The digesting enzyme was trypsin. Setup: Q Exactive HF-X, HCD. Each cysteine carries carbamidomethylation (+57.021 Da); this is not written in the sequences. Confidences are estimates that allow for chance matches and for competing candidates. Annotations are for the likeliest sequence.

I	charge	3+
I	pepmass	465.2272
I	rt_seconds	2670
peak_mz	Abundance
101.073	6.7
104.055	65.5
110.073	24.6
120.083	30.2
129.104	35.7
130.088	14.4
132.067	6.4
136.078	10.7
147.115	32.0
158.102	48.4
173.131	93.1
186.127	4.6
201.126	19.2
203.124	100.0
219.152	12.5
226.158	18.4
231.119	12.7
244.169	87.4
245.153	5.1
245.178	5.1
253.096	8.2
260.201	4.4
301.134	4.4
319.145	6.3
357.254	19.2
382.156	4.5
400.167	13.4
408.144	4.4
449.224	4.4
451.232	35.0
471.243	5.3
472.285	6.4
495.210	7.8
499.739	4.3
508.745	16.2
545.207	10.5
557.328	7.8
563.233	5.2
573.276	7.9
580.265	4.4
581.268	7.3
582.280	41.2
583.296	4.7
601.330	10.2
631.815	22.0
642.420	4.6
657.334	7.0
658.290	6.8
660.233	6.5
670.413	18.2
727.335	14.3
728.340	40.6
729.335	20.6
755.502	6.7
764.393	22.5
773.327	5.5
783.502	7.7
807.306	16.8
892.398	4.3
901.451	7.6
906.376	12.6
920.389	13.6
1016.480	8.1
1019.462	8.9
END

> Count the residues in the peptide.
The peptide is 11 residues long.

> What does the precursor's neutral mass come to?
The value is 1392.660 Da, the product of (m/z − 1.00728) and 3.

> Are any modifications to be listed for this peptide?
The answer is no.

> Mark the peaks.
m/z 147.115: y_1
m/z 244.169: y_2
m/z 357.254: y_3
m/z 472.285: y_4
m/z 601.330: y_5
m/z 764.393: y_6
m/z 901.451: y_7
m/z 451.232: y_7^2+
m/z 1016.480: y_8
m/z 508.745: y_8^2+
m/z 582.280: y_9^2+
m/z 631.815: y_10^2+
m/z 231.119: b_2
m/z 129.104: y_1-H2O
m/z 130.088: y_1-NH3
m/z 226.158: y_2-H2O
m/z 499.739: y_8-H2O^2+
m/z 573.276: y_9-H2O^2+
m/z 203.124: a_2
m/z 253.096: DH internal
m/z 301.134: HY internal
m/z 400.167: FDH internal
m/z 408.144: YED internal
m/z 545.207: DHYE internal
m/z 563.233: FDHY internal
m/z 104.055: immonium M
m/z 110.073: immonium H
m/z 120.083: immonium F
m/z 136.078: immonium Y

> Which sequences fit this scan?
MVFDHYEDLPK - 99%

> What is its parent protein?
Elongation factor G (fusA, A0A2R7ZU98, Carnobacterium divergens), residues 670 to 680; it is shared, with other genes numbering 1.